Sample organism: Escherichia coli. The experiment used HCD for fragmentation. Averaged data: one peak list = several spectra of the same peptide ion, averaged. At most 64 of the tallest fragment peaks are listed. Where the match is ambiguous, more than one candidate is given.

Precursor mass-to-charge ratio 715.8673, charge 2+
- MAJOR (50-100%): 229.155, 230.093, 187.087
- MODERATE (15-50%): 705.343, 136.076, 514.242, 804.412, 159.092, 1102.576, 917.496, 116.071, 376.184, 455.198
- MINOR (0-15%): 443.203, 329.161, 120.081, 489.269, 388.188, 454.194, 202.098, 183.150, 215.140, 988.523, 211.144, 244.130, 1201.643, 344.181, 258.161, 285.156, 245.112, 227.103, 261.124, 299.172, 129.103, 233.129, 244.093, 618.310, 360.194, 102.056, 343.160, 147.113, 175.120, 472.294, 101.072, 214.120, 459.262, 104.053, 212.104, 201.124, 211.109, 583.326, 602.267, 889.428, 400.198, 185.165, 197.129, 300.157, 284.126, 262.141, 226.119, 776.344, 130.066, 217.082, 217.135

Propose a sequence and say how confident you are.
- (carb)-WVNALVSELNDK [99%]

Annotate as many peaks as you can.
147.113 is y1 +K | 262.141 is y2 +D | 376.184 is y3 +N | 489.269 is y4 +L | 618.310 is y5 +E | 705.343 is y6 +S | 804.412 is y7 +V | 917.496 is y8 +L | 1102.576 is y10 +NA | 1201.643 is y11 +V | 230.093 is b1 +(carb)-W | 329.161 is b2 +V | 443.203 is b3 +N | 514.242 is b4 +A | 129.103 is y1-H2O | 244.130 is y2-H2O | 245.112 is y2-NH3 | 202.098 is a1 | 214.120 is internal VN | 217.082 is internal SE | 285.156 is internal VNA | 299.172 is internal NAL | 343.160 is internal LND | 102.056 is imm. E | 159.092 is imm. W

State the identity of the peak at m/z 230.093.
The signal at m/z 230.093 corresponds to b1, namely the first residue (W), charge 1+.

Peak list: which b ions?
b1, b2, b3 and b4.